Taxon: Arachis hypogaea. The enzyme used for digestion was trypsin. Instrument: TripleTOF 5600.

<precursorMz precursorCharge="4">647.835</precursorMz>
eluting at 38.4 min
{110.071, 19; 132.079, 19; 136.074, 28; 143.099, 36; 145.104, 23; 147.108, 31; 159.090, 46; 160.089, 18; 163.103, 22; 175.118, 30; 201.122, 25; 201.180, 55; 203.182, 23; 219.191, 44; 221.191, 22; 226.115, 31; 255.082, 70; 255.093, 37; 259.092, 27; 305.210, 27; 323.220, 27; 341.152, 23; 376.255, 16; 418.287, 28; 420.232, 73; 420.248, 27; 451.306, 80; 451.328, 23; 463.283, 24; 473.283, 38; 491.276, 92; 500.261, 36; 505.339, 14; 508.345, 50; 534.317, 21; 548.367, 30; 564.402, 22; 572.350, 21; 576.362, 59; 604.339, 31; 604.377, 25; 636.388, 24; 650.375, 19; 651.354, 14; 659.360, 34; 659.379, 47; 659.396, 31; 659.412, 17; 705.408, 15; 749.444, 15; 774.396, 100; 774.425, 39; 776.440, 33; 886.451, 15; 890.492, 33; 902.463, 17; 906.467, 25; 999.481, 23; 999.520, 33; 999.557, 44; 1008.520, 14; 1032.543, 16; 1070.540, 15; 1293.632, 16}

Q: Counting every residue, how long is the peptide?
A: 21 residues long.

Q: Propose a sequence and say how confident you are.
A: (itraq8)-N(deam)AITANWDDIGIPQN(deam)SVVQAR
Probability: 95%
Runners-up: none in contention

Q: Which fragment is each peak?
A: [(159.090, "immonium W"), (175.118, "y1"), (305.210, "whole tag"), (420.232, "b1"), (463.283, "a2"), (473.283, "y4"), (491.276, "b2"), (500.261, "y9(2+)"), (572.350, "y5"), (576.362, "a3"), (659.379, "y6"), (705.408, "b4"), (774.396, "y7"), (776.440, "b5"), (890.492, "b6"), (902.463, "y8"), (999.520, "y9")]

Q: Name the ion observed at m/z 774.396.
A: At m/z 774.396 the ion is y7, which denotes the last 7 residues (NSVVQAR), charge 1+.

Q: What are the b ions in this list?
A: b1, b2, b4, b5 and b6.

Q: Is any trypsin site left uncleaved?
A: Count: 0.

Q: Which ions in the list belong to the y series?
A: y1, y4, y5, y6, y7, y8 and y9.